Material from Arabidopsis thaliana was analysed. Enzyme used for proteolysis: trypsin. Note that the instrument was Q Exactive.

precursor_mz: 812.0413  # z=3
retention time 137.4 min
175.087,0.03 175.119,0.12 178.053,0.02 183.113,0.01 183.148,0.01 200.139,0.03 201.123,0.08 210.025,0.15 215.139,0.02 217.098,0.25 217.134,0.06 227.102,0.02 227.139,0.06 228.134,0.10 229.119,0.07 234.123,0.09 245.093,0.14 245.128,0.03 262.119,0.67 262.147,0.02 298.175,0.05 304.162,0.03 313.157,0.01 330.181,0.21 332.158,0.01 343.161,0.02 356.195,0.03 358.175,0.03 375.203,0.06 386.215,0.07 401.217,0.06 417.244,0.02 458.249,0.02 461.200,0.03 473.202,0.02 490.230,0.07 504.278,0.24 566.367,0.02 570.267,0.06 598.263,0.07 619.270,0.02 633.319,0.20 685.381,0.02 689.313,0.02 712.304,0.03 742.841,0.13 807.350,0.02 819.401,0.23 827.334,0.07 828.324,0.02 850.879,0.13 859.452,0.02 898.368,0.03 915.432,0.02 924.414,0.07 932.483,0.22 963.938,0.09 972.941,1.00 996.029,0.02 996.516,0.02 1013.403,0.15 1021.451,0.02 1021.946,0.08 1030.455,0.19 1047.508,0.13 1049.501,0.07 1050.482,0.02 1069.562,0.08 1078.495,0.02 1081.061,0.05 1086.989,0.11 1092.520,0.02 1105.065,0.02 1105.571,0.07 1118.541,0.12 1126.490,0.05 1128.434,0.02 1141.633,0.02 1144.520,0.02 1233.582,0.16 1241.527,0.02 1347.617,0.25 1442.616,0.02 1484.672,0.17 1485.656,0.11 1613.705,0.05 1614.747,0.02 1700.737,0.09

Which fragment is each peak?
972.941 = y16++, 262.119 = b2, 1347.617 = y11, 504.278 = y4, 819.401 = y6, 932.483 = y7, 633.319 = y5, 1030.455 = y17++, 1484.672 = y12, 1233.582 = y10, 245.093 = b2-NH3, 1047.508 = y8, 850.879 = y14++, 742.841 = y12++, 175.119 = y1, 1118.541 = y9, 1086.989 = y18++, 228.134 = int(NL), 963.938 = y16-H2O++, 234.123 = a2, 1700.737 = y14, 201.123 = int(SL), 1021.946 = y17-NH3++, 924.414 = y15++, 229.119 = int(LD), 598.263 = int(PFSEH), 490.230 = b4, 217.134 = int(PF-CO), 375.203 = b3, 1613.705 = y13, 712.304 = int(PFSEHN), 358.175 = b3-NH3, 200.139 = int(NL-CO), 461.200 = int(PFSE), 304.162 = y2, 245.128 = int(PF), 473.202 = b4-NH3, 1021.451 = y17-H2O++, 417.244 = y3, 343.161 = int(NLD), 332.158 = int(PFS), 183.113 = int(SL-H2O)

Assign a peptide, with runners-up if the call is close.
FNLDPFSEHNDADLWESLER - 90%

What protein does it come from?
ABC transporter C family member 1 (ABCC1, Q9C8G9), residues 1330 to 1349; the same sequence is also encoded elsewhere (other genes: 1).

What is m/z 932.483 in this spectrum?
m/z 932.483 is assigned as y7, that is, the last 7 residues (LWESLER), charge 1+.

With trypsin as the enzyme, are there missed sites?
No site was missed.

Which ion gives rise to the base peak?
m/z 972.941 corresponds to y16++, i.e. the last 16 residues (PFSEHNDADLWESLER), charge 2+.